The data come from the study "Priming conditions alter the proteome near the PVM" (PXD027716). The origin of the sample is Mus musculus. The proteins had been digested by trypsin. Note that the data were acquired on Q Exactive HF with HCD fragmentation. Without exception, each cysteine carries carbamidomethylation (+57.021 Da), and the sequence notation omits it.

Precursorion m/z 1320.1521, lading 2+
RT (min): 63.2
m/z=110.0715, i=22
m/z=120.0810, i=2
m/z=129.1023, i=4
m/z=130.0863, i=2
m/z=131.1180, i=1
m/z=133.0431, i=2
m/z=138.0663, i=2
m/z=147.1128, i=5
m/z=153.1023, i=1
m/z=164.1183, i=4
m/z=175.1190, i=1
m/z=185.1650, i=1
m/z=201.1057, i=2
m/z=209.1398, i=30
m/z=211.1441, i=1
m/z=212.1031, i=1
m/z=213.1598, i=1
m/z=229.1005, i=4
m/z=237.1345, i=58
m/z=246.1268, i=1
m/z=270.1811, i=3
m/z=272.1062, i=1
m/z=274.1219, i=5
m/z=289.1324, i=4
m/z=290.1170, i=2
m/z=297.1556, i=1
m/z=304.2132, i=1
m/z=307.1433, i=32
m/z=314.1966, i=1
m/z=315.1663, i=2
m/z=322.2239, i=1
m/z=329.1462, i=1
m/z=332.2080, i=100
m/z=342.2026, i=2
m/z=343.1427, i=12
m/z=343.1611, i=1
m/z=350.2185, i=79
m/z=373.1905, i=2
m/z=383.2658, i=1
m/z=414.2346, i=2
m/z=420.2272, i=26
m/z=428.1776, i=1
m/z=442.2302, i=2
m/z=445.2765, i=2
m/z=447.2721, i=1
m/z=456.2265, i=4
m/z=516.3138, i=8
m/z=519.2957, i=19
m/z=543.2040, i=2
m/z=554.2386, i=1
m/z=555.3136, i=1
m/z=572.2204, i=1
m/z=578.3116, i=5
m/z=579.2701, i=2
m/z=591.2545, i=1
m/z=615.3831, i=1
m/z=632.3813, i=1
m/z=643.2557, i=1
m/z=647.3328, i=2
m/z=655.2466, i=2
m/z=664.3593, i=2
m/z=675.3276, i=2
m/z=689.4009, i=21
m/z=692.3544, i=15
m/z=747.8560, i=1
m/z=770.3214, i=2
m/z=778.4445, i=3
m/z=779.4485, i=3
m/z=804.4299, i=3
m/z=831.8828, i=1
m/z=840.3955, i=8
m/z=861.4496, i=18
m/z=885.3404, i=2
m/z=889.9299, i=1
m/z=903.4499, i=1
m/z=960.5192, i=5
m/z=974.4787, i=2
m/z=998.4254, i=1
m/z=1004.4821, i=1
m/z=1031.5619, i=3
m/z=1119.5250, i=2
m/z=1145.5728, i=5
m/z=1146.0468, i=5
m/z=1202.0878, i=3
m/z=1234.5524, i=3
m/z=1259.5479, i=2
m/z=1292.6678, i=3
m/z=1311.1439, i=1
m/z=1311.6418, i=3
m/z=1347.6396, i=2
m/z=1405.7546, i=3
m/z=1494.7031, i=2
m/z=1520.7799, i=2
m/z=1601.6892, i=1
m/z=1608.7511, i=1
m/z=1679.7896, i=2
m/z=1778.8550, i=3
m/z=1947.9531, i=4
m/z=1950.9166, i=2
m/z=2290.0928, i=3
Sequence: HVIPMNPNTDDLFNAVGDGIVLCK
Estimated confidence: secure
Mods: only the fixed ones; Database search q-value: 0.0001; From protein: Plastin-2 (Lcp1, Q61233)
Peak labels: {"332.2080": "b3-H2O", "350.2185": "b3", "237.1345": "b2", "307.1433": "y2", "209.1398": "a2", "420.2272": "y3", "110.0715": "imm H", "689.4009": "y6", "519.2957": "y4", "861.4496": "y8", "692.3544": "b6", "343.1427": "internal PMN", "840.3955": "b15^2+", "147.1128": "y1", "274.1219": "internal LC", "578.3116": "b5", "960.5192": "y9", "456.2265": "internal IPMN", "289.1324": "y2-H2O", "129.1023": "y1-H2O", "1947.9531": "y18", "229.1005": "internal PM", "1031.5619": "y10", "1202.0878": "y22^2+", "2290.0928": "y21", "804.4299": "y7", "1234.5524": "b11", "1778.8550": "b16", "1405.7546": "y13", "1311.6418": "prec-NH3^2+", "270.1811": "internal GIV", "1292.6678": "y12", "1119.5250": "b10", "675.3276": "b6-NH3", "373.1905": "internal VLC", "130.0863": "y1-NH3", "133.0431": "imm C(cam)", "290.1170": "y2-NH3", "1494.7031": "b13", "1347.6396": "b12", "1520.7799": "y14", "201.1057": "internal PM-CO", "120.0810": "imm F", "1679.7896": "b15", "974.4787": "y18^2+", "543.2040": "internal PNTDD", "664.3593": "a6", "1950.9166": "b18", "889.9299": "b16^2+", "632.3813": "y5", "383.2658": "internal GIVL", "343.1611": "internal AVGD", "903.4499": "b8", "554.2386": "internal PMNPN", "747.8560": "b13^2+", "322.2239": "a3", "185.1650": "internal VI-CO", "428.1776": "internal PNTD", "211.1441": "internal IP", "246.1268": "internal LC-CO", "1608.7511": "b14", "1311.1439": "prec-H2O^2+", "213.1598": "internal VI", "329.1462": "internal VGDG", "212.1031": "internal NP", "447.2721": "b4", "831.8828": "b15-NH3^2+"}